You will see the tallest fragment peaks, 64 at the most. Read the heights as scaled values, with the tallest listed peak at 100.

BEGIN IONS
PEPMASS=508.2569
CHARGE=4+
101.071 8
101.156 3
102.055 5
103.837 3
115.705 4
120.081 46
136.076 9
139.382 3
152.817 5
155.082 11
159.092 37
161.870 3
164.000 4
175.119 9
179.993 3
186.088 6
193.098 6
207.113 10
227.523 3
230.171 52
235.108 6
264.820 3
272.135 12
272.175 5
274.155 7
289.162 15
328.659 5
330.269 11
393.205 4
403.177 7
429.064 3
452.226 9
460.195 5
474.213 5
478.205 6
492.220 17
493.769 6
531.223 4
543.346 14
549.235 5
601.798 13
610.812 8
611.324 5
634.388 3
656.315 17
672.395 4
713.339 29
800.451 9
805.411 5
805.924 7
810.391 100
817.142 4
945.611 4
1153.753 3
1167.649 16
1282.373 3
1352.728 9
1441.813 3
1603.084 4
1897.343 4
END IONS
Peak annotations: 175.12 y1 +R | 289.16 y3 +GG | 452.23 y4 +Y | 656.32 y6 +FG | 328.66 y6^2+ | 713.34 y7 +G | 810.39 y8 +P | 1167.65 y9 +K[TMT6plex] | 1352.73 y11 +GQ | 805.41 y14^2+ +GAE | 235.11 b2 +FS | 478.21 b4 +WG | 610.81 b9^2+ | 272.14 y3-NH3 | 492.22 y5-NH3 | 403.18 b3-H2O | 460.20 b4-H2O | 207.11 a2 | 155.08 internal PG | 186.09 internal GQ | 543.35 internal GQK[TMT6plex] | 101.07 imm Q | 102.06 imm E | 120.08 imm F | 136.08 imm Y | 159.09 imm W | 230.17 whole tag
Likeliest peptide: FSWGAEGQK[TMT6plex]PGFGYGGR
Est. probability: 99%
Next best: -
Formula: C91[13C]4H133N24[15N]O25
Calculated monoisotopic mass: 2029.0009 Da
Error: -1.2 ppm
Matched intensity: 75%
Bonds covered: 11 of 16
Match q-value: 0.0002
Measured neutral mass: 2028.998 Da
Residues whose order the peaks leave open: F1-S2, A5-E6, G7-Q8, F12-G13

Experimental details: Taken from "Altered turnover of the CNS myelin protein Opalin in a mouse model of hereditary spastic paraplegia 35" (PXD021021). The sample is from Mus musculus. The study asks how loss of fatty acid 2-hydroxylase (FA2H), the cause of spastic paraplegia 35, changes the protein make-up of central nervous system myelin. Brain myelin from wild-type and FA2H knockout mice aged 6, 13 and 17 months was compared by TMT-labelled quantitative proteomics. Digestion protease: trypsin. Source instrument: LTQ Orbitrap Velos. Peaks come from MaxQuant's processed lists, in which most multiply charged fragments are given as 1+.